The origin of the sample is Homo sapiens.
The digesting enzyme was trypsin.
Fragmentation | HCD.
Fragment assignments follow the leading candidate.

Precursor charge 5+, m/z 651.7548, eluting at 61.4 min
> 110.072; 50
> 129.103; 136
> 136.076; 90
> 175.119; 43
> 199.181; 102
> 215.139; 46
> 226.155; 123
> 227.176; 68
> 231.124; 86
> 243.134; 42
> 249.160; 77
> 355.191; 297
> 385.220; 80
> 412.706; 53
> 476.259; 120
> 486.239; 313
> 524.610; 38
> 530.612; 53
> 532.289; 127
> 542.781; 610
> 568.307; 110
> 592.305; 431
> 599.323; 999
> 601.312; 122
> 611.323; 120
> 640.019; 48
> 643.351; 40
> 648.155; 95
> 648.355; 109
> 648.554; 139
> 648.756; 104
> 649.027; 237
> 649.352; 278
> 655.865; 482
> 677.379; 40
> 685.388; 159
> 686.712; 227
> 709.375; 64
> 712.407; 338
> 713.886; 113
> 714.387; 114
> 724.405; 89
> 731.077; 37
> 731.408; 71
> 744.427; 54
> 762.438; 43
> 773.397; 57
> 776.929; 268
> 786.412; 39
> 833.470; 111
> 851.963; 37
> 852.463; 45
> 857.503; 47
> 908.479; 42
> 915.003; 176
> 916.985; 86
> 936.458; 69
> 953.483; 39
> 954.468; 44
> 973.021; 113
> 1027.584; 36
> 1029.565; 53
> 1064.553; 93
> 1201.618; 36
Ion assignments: 175.119 = y1 +R; 709.375 = y5; 355.191 = y5(2+); 412.706 = y6(2+) +D; 486.239 = y7(2+) +F; 542.781 = y8(2+) +L; 599.323 = y9(2+) +L; 655.865 = y10(2+) +I; 712.407 = y11(2+) +L; 776.929 = y12(2+) +E; 833.470 = y13(2+) +L; 915.003 = y14(2+) +Y; 1027.584 = y16(2+) +PK; 685.388 = y16(3+); 731.077 = y17(3+) +H; 385.220 = b3 +LRD; 532.289 = b4 +F; 773.397 = b7 +PGS; 936.458 = b8 +Y; 1064.553 = b9 +K; 1201.618 = b10 +H; 601.312 = b10(2+); 713.886 = b12(2+) +PK; 476.259 = b12(3+); 530.612 = b13(3+) +Y; 851.963 = b14(2+) +L; 568.307 = b14(3+); 611.323 = b15(3+) +E; 973.021 = b16(2+) +L; 1029.565 = b17(2+) +I; 686.712 = b17(3+); 724.405 = b18(3+) +L; 592.305 = b10-18(2+); 786.412 = b13-18(2+); 648.155 = p-18(5+); 648.355 = p-17(5+); 199.181 = internal LI-28; 215.139 = internal LE-28; 226.155 = internal PK; 227.176 = internal LI; 243.134 = internal LE; 744.427 = internal PKYLEL; 110.072 = immonium H; 136.076 = immonium Y; 648.554 = p-17(5+)+i; 648.756 = p-17(5+)+2i; 714.387 = b12(2+)+i; 731.408 = y17(3+)+i; 852.463 = b14(2+)+i
Best match: LRDFPGSYKHPKYLELILLFDQSRYR
Reliability: 99%
Molecular formula: C153H232N40O39
Calculated monoisotopic mass: 3253.7400 Da
Cleavages seen: 17 of 25